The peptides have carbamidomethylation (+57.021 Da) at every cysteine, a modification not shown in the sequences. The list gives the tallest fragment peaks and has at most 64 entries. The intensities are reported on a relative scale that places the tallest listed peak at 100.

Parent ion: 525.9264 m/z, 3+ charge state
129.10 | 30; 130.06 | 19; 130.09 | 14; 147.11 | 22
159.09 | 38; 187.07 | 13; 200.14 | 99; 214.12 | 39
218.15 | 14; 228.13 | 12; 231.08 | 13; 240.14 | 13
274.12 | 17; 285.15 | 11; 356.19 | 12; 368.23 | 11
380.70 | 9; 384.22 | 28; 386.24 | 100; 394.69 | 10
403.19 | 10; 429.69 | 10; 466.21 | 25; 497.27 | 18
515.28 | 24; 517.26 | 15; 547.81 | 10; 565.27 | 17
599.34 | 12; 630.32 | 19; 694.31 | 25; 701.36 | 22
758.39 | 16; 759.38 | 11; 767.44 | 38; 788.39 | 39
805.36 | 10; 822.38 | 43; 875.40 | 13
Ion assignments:
- 129.10: b2++
- 130.09: y1-NH3
- 147.11: y1
- 159.09: immonium W
- 187.07: internal-EG
- 200.14: y2-H2O
- 218.15: y2
- 228.13: b4-H2O++
- 240.14: internal-PAA
- 274.12: internal-SW
- 368.23: y4-H2O
- 386.24: y4
- 394.69: b7++
- 429.69: b8-NH3++
- 497.27: y5-H2O
- 515.28: y5
- 701.36: y6
- 788.39: b7
- 875.40: b8
Sequence: KKSEEGESWEPAAK
How sure: 0.99
PTMs: none
Molecular formula: C68H106N18O25
Mass error: -0.2 ppm
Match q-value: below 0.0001
Observed mass: 1574.757 Da
Residues whose order the peaks leave open: S3-E7, P11-A12

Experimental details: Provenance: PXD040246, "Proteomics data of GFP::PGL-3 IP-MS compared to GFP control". Species of origin: Caenorhabditis elegans. The sample: material: embryos; treatment: heat stress (26 °C); extract: GFP-Trap immunoprecipitation. Digestion was done with trypsin. Mass spectrometer: Orbitrap Exploris 480. Fragmentation method: HCD.